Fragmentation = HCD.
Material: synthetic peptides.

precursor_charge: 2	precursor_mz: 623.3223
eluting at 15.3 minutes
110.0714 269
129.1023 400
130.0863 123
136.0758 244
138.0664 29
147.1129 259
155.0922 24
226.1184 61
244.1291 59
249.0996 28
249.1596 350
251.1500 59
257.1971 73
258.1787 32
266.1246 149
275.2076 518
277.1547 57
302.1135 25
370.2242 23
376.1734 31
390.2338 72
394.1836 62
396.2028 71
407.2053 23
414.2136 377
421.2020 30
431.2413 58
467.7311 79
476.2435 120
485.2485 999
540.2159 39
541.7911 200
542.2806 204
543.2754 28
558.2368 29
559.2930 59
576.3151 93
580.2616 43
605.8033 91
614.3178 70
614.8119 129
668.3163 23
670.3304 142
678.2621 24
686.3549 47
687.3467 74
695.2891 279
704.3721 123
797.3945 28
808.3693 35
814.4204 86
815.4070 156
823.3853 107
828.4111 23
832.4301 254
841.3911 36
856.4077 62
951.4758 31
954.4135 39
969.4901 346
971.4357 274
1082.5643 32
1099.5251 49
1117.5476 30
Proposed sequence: YLHQQWDKK
Assignment confidence: 99%
Also possible: -
Molecular formula: C58H84N16O15; Error: -0.1 ppm; Share of listed intensity explained: 83%; Observed mass: 1244.630 Da
Peak assignments:
110.0714 269 (imm H)
129.1023 400 (y1-H2O)
130.0863 123 (y1-NH3)
136.0758 244 (imm Y)
138.0664 29 (unassigned)
147.1129 259 (y1)
155.0922 24 (unassigned)
226.1184 61 (unassigned)
244.1291 59 (int(DK))
249.0996 28 (unassigned)
249.1596 350 (a2)
251.1500 59 (int(LH))
257.1971 73 (y2-H2O)
258.1787 32 (y2-NH3)
266.1246 149 (int(HQ))
275.2076 518 (y2)
277.1547 57 (b2)
302.1135 25 (int(WD))
370.2242 23 (unassigned)
376.1734 31 (unassigned)
390.2338 72 (y3)
394.1836 62 (int(HQQ))
396.2028 71 (b3-H2O)
407.2053 23 (unassigned)
414.2136 377 (b3)
421.2020 30 (unassigned)
431.2413 58 (unassigned)
467.7311 79 (unassigned)
476.2435 120 (y7-H2O++)
485.2485 999 (y7++)
540.2159 39 (unassigned)
541.7911 200 (y8++)
542.2806 204 (unassigned)
543.2754 28 (unassigned)
558.2368 29 (unassigned)
559.2930 59 (y4-NH3)
576.3151 93 (y4)
580.2616 43 (int(HQQW))
605.8033 91 (unassigned)
614.3178 70 (prec-H2O++)
614.8119 129 (prec-NH3++)
668.3163 23 (unassigned)
670.3304 142 (b5)
678.2621 24 (unassigned)
686.3549 47 (y5-H2O)
687.3467 74 (y5-NH3)
695.2891 279 (unassigned)
704.3721 123 (y5)
797.3945 28 (unassigned)
808.3693 35 (unassigned)
814.4204 86 (y6-H2O)
815.4070 156 (y6-NH3)
823.3853 107 (unassigned)
828.4111 23 (a6)
832.4301 254 (y6)
841.3911 36 (unassigned)
856.4077 62 (b6)
951.4758 31 (y7-H2O)
954.4135 39 (b7-NH3)
969.4901 346 (y7)
971.4357 274 (b7)
1082.5643 32 (y8)
1099.5251 49 (b8)
1117.5476 30 (unassigned)